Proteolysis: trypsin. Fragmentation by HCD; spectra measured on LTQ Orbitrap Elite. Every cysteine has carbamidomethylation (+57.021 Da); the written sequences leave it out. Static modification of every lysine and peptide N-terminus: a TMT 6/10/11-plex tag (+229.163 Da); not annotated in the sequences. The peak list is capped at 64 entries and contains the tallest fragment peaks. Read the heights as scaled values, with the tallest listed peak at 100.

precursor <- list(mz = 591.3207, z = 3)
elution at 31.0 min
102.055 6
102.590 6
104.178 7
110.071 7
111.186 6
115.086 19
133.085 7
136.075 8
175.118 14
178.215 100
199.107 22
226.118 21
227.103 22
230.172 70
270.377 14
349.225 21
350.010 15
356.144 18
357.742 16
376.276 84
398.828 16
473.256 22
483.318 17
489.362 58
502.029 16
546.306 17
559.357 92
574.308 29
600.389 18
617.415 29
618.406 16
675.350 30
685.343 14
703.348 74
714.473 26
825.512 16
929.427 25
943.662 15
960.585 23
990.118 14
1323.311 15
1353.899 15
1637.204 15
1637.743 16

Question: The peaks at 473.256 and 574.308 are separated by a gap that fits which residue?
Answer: Taking the difference yields 101.052, in agreement with threonine (T), residue mass 101.048.

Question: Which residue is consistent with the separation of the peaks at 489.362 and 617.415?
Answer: A residue mass of 128.059, that of glutamine (Q), matches the observed gap of 128.053.

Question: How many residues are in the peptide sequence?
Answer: 11 residues long.

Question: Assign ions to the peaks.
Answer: y1 +K = 376.276; y2 +L = 489.362; y3 +Q = 617.415; y4 +P = 714.473; y4++ = 357.742; b2 +EN = 473.256; b3 +T = 574.308; b4 +E = 703.348; y3-NH3 = 600.389; y4-NH3++ = 349.225; y5-H2O = 825.512; b4-H2O = 685.343; a3 = 546.306; a4 = 675.350; int EP-CO = 199.107; int PQ = 226.118; int EP = 227.103; int EPE = 356.144; immonium E = 102.055; intact tag = 230.172

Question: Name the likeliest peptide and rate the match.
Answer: ENTEPEEPQLK (99%)

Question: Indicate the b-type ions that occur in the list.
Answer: b2, b3 and b4.

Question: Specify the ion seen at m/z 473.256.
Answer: The annotation at m/z 473.256 is b2, which stands for the first 2 residues (EN), charge 1+.

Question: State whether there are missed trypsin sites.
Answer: None present.